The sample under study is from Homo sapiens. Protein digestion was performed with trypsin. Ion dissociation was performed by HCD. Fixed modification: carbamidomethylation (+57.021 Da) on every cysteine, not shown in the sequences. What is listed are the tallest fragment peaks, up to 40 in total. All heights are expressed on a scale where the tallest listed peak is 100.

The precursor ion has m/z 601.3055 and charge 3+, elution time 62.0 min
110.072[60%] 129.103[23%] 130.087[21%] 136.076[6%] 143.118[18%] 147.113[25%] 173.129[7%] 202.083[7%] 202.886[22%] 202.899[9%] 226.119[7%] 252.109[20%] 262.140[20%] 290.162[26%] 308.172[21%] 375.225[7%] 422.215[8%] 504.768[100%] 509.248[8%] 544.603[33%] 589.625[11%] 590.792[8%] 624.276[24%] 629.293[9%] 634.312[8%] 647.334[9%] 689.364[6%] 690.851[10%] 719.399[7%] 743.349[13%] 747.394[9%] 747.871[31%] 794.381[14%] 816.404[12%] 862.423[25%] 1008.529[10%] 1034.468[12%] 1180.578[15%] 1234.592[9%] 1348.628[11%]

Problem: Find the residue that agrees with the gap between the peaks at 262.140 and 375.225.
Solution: They sit 113.085 apart, and that matches leucine or isoleucine (L/I) (residue mass 113.084).

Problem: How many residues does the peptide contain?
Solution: A total of 15 residues.

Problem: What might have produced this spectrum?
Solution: GIHNSIGDYRWQLDK
Confidence: 99%

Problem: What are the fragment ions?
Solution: y7^2 504.768 | immonium H 110.072 | y13^3 544.603 | y12^2 747.871 | b3-18 290.162 | y1 147.113 | y1-18 129.103 | b3 308.172 | y1-17 130.087 | int(HN) 252.109 | y2 262.140 | a2 143.118 | y9 1180.578 | b8 794.381 | y13^2 816.404 | y11^2 690.851 | y7 1008.529 | y10^2 647.334 | int(YRWQ) 634.312 | b4 422.215 | b5 509.248 | y9^2 590.792 | y3 375.225 | int(NS) 202.083 | y5 689.364 | immonium Y 136.076